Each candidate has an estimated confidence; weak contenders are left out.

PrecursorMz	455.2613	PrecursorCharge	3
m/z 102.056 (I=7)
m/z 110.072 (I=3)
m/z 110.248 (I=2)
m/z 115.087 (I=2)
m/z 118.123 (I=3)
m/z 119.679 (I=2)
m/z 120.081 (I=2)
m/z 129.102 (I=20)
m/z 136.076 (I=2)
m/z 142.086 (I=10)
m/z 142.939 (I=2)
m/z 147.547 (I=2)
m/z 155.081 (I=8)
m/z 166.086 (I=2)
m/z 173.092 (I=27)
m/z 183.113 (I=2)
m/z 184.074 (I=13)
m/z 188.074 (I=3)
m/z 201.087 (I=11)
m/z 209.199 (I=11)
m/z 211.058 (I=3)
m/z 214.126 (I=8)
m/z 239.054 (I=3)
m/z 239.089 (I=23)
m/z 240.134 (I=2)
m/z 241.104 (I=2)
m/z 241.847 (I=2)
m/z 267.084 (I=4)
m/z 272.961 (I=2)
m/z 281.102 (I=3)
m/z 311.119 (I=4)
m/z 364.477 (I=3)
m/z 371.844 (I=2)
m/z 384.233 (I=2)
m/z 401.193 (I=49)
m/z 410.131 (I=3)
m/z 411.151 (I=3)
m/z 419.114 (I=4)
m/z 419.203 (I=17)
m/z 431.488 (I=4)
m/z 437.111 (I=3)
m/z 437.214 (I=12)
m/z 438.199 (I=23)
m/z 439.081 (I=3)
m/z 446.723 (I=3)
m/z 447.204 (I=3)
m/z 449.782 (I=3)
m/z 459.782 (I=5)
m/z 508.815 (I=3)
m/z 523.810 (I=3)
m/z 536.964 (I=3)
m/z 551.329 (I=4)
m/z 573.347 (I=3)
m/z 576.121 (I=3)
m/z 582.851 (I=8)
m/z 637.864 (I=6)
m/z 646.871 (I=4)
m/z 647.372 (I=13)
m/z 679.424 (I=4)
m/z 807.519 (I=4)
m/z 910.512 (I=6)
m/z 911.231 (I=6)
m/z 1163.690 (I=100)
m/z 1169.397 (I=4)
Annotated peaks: 102.056 imm(E) | 120.081 imm(F) | 166.086 y1 | 173.092 a2 | 201.087 b2 | 459.782 y7-NH3²⁺ | 523.810 y8-H2O²⁺ | 551.329 y4 | 573.347 y9-H2O²⁺ | 637.864 y10-H2O²⁺ | 646.871 y10²⁺ | 679.424 y5 | 807.519 y6 | 1163.690 y9
Suggested sequence: AEVEQKKKRTF
Probability: 0.99
Calculated mass: 1362.7619 Da
Error: +0.1 ppm
Backbone bonds with an ion: 6 of 10
Source protein: Small ribosomal subunit protein uS19 (RPS15, P62841)
Species: Homo sapiens
Observed mass: 1362.762 Da

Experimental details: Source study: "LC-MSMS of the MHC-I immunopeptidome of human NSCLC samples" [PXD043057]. Taxonomy: Homo sapiens. Recorded for this sample: material: lung tumor tissue; clinical group: non-small cell lung carcinoma; extract: MHC class I immunoprecipitation (W6/32), eluted peptides. The samples were not digested with a protease. Spectrometer: orbitrap.